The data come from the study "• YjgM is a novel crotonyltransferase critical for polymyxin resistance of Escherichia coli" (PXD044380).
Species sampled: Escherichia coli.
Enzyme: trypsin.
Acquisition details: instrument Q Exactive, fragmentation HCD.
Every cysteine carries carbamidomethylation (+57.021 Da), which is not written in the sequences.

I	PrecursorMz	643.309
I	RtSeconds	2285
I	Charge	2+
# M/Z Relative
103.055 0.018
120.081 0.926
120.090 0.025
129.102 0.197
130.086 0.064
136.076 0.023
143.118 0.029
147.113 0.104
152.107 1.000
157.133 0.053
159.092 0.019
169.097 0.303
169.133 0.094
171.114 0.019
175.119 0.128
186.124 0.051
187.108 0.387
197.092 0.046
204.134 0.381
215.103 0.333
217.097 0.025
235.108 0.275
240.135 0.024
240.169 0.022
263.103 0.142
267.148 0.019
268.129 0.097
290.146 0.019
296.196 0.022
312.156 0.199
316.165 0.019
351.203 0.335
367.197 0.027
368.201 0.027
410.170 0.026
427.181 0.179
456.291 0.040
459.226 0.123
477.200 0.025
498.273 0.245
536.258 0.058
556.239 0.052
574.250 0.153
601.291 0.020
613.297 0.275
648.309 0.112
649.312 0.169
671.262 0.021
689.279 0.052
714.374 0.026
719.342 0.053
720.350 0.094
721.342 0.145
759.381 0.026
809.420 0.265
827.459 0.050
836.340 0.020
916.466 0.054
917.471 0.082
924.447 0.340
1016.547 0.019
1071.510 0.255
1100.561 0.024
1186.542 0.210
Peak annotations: y_1 +K at 147.113, y_2 +G at 204.134, y_3 +F at 351.203, y_4 +F at 498.273, y_5 +D at 613.297, y_6 +K(+68.03) at 809.420, y_7 +D at 924.447, y_8 +F at 1071.510, y_8(2+) at 536.258, y_9 +D at 1186.542, b_2 +VD at 215.103, b_4 +FD at 477.200, y_1-H2O at 129.102, y_1-NH3 at 130.086, y_2-H2O at 186.124, b_2-H2O at 197.092, a_2 at 187.108, int(DF-CO) at 235.108, int(DF) at 263.103, int(DK(+68.03)) at 312.156, int(DFF) at 410.170, int(DK(+68.03)D) at 427.181, int(FDK(+68.03)) at 459.226, int(DFDK(+68.03)) at 574.250, imm. F at 120.081
Likeliest peptide: VDFDK(+68.03)DFFGK, 0.99
Mods: crotonylation on K5
Chemical formula: C62H84N12O18
Theoretical neutral mass: 1284.6027 Da
Intensity explained: 65%
Cleavages seen: 9 of 9
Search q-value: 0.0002
Protein: Asparagine--tRNA ligase (asnS, P58694)
Protein's organism: Escherichia coli
Residues the ladder does not order: none